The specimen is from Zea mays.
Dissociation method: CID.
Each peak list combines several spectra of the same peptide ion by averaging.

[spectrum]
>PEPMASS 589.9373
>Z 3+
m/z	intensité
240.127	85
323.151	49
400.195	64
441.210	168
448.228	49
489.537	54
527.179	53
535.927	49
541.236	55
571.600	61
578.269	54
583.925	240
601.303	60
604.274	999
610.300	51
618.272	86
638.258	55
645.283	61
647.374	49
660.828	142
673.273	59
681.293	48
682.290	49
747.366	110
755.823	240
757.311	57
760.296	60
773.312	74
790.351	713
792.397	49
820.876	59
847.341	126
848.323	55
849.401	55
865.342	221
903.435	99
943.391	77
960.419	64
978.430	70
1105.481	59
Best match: EKFEEN(deam)SIWYEHR
Conf.: 0.99
Bond coverage: 7 of 12 | Order not fixed by the main ion series: E1-K2, N6-S7, E11-R13
Peak assignments:
* 240.127 = b2-18
* 441.210 = y3
* 583.925 = precursor-18^3
* 604.274 = y4
* 645.283 = b5-18
* 682.290 = y10^2
* 755.823 = y11^2
* 760.296 = b6-18
* 790.351 = y5
* 847.341 = b7-18
* 848.323 = b7-17
* 865.342 = b7
* 903.435 = y6
* 960.419 = b8-18
* 978.430 = b8
* 1105.481 = y8